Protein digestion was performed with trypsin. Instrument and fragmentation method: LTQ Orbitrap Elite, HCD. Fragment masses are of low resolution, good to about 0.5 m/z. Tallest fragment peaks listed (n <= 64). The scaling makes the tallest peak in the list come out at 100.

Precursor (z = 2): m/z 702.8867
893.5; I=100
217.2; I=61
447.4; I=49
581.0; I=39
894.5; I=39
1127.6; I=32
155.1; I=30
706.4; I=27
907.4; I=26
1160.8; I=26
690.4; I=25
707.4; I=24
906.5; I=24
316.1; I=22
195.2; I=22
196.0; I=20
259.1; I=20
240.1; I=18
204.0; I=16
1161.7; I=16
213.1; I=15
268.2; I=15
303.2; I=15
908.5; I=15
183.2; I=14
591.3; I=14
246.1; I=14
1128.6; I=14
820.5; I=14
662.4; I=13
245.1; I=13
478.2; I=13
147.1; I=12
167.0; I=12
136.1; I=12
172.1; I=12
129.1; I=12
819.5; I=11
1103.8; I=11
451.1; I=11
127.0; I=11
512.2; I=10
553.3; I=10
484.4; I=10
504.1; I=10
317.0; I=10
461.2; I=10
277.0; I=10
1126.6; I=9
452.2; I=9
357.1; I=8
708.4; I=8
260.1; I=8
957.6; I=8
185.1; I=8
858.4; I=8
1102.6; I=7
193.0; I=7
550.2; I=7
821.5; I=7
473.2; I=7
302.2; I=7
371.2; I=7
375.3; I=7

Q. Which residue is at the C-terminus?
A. Lysine (K)

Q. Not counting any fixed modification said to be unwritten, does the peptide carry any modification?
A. Negative.

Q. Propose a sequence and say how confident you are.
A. MIGPIPQDHIVGK [99%]

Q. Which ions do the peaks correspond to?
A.
y1-H2O: 129.1
y1: 147.1
y2: 204.0
a2: 217.2
b2: 245.1
b3: 302.2
y3: 303.2
a4: 371.2
y8++: 447.4
a5: 484.4
y9++: 504.1
b5: 512.2
y5: 553.3
y11++: 581.0
b6-H2O: 591.3
y8: 893.5
y8 13C: 894.5
b10: 1102.6
y10: 1103.8
y11: 1160.8
y11 13C: 1161.7

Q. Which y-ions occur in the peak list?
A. y1, y2, y3, y5, y8, y9, y10 and y11.

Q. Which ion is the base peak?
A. The annotation at m/z 893.5 is y8, which stands for the last 8 residues (PQDHIVGK), charge 1+.

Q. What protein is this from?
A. Signal peptidase I (Ccel_2462, B8I626, Ruminiclostridium cellulolyticum), residues 171 to 183.